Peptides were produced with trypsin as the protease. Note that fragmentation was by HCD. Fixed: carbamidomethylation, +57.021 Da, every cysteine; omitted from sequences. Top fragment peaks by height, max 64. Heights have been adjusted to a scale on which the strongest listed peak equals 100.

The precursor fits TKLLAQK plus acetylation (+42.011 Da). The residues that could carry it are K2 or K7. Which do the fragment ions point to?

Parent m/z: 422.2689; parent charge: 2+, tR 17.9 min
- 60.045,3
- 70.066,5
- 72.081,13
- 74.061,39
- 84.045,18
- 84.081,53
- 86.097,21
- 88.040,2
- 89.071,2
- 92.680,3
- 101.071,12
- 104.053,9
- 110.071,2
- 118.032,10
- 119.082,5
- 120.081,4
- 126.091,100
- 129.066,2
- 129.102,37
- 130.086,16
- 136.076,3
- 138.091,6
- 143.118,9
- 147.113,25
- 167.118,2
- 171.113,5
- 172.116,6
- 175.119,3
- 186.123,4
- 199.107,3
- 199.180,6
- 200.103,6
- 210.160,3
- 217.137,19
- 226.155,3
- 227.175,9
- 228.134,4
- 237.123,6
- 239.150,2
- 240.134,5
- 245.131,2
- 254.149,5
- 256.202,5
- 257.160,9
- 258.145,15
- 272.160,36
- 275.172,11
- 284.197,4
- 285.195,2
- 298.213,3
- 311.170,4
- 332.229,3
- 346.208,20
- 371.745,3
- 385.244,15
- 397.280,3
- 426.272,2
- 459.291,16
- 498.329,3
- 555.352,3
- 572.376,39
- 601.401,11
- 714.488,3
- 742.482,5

The modification must be on K2, not on K7, to fit y1 at 147.113, b2 at 272.160 and y5 at 572.376. The residue carrying it is K2: TK[+42.0106]LLAQK.

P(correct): 0.90
Fragment annotation: y1 +K at 147.113, y2 +Q at 275.172, y3 +A at 346.208, y4 +L at 459.291, y5 +L at 572.376, y6 +K[+42.0106] at 742.482, y6 2+ at 371.745, b2 +TK[+42.0106] at 272.160, b3 +L at 385.244, b4 +L at 498.329, y1-H2O at 129.102, y1-NH3 at 130.086, y2-H2O at 257.160, y2-NH3 at 258.145, y5-NH3 at 555.352, b2-H2O at 254.149, a1 at 74.061, int(LLA) at 298.213, int(K[+42.0106]LL) at 397.280, int(LLAQ) at 426.272, imm Q-NH3 at 84.045, imm K-NH3 at 84.081, imm L/I at 86.097, imm Q at 101.071, imm K(ac)-NH3 at 126.091, imm K(ac) at 143.118